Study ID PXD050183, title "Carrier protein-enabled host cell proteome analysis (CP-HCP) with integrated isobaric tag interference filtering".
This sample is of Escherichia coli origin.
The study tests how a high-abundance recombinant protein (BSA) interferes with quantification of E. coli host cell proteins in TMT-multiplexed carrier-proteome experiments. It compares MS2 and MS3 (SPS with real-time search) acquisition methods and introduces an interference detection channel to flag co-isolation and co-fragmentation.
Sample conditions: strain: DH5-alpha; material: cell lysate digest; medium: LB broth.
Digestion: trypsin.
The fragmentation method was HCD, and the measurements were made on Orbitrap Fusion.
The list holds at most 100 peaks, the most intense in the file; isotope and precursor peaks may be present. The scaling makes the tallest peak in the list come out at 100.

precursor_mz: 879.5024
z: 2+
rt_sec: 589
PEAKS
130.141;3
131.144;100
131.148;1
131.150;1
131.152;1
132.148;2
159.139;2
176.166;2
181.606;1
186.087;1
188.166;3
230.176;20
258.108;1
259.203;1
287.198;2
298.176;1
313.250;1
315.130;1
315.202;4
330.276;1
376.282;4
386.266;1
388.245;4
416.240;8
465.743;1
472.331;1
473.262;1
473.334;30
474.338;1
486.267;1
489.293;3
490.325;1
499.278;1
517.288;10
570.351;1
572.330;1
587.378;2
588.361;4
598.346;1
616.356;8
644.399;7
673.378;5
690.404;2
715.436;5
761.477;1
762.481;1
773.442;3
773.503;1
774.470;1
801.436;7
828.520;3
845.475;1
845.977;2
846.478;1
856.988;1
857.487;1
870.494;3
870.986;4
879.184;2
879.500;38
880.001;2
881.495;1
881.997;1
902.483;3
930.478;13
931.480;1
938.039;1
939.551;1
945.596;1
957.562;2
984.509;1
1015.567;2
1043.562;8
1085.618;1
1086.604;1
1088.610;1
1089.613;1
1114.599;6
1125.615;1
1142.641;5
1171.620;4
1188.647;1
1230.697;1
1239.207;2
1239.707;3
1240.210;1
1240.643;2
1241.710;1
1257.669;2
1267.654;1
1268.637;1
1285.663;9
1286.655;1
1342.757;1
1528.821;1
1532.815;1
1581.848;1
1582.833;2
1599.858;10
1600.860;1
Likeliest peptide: [TMT6plex]-GETVGQELAGNPK[TMT6plex]
ID confidence: 0.99
Modified residues: a TMT 6/10/11-plex tag on the N-terminus and a TMT 6/10/11-plex tag on K13
Formula: C70[13C]8H130N18[15N]2O25
Calculated monoisotopic mass: 1756.9725 Da
Matched intensity: 79%
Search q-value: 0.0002
Protein match: Lactaldehyde dehydrogenase (aldA, P25553)
Protein positions: 209-221
Protein's organism: Escherichia coli
Residues whose order the peaks leave open: none
Marked peaks:
130.141 → reporter
131.144 → reporter
131.148 → reporter
131.150 → reporter
131.152 → reporter
186.087 → internal-GQ
258.108 → internal-QE
259.203 → a1
287.198 → b1
315.130 → internal-GQE
376.282 → y1
388.245 → a2
416.240 → b2
473.334 → y2
474.338 → y2 13C
489.293 → a3
499.278 → b3-H2O
517.288 → b3
570.351 → y3-NH3
587.378 → y3
588.361 → a4
598.346 → b4-H2O
616.356 → b4
644.399 → y4
673.378 → b5
715.436 → y5
773.442 → a6
801.436 → b6
828.520 → y6
870.494 → parent-H2O^2
870.986 → parent-NH3^2
879.500 → parent^2
880.001 → parent^2 13C
902.483 → a7
930.478 → b7
931.480 → b7 13C
939.551 → y7-H2O
957.562 → y7
1015.567 → a8
1043.562 → b8
1085.618 → y8
1086.604 → a9
1114.599 → b9
1125.615 → y9-NH3
1142.641 → y9
1171.620 → b10
1241.710 → y10
1257.669 → a11
1267.654 → b11-H2O
1268.637 → b11-NH3
1285.663 → b11
1342.757 → y11